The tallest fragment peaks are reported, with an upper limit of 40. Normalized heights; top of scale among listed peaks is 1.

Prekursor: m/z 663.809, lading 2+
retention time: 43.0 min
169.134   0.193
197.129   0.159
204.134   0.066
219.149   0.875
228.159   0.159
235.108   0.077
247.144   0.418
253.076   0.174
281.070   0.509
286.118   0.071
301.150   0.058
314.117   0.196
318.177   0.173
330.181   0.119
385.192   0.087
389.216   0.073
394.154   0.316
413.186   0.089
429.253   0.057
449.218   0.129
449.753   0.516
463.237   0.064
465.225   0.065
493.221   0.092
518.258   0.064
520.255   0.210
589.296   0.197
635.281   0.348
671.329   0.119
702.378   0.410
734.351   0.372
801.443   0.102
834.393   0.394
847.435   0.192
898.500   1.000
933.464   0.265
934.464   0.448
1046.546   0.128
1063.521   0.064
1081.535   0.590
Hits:
  C[Pyro-carbamidomethyl]HLVYFWYR 65%
Matched peaks:
169.134   0.193 (?)
197.129   0.159 (?)
204.134   0.066 (?)
219.149   0.875 (?)
228.159   0.159 (?)
235.108   0.077 (?)
247.144   0.418 (?)
253.076   0.174 (a2)
281.070   0.509 (b2)
286.118   0.071 (?)
301.150   0.058 (?)
314.117   0.196 (?)
318.177   0.173 (?)
330.181   0.119 (?)
385.192   0.087 (?)
389.216   0.073 (?)
394.154   0.316 (b3)
413.186   0.089 (?)
429.253   0.057 (?)
449.218   0.129 (?)
449.753   0.516 (?)
463.237   0.064 (?)
465.225   0.065 (a4)
493.221   0.092 (b4)
518.258   0.064 (?)
520.255   0.210 (?)
589.296   0.197 (?)
635.281   0.348 (?)
671.329   0.119 (y4)
702.378   0.410 (?)
734.351   0.372 (?)
801.443   0.102 (?)
834.393   0.394 (y5)
847.435   0.192 (?)
898.500   1.000 (?)
933.464   0.265 (y6)
934.464   0.448 (?)
1046.546   0.128 (y7)
1063.521   0.064 (?)
1081.535   0.590 (?)

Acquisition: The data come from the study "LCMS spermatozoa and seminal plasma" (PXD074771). The origin of the sample is Equus caballus. Paired proteomic comparison of seminal plasma and spermatozoa fractions obtained from the same ejaculates of adult stallions. The aim is to compare abundance-based functional specialization between the two semen compartments. Ejaculates separated into seminal plasma and sperm pellet; proteins digested and analysed by Vanquish nanoLC with Orbitrap Exploris 240 in DDA mode; Sequest HT search against horse UniProt proteome, 1% FDR. Conditions of this sample: material: spermatozoa (semen pellet). The enzyme used for digestion was trypsin. Method used for fragmentation: HCD.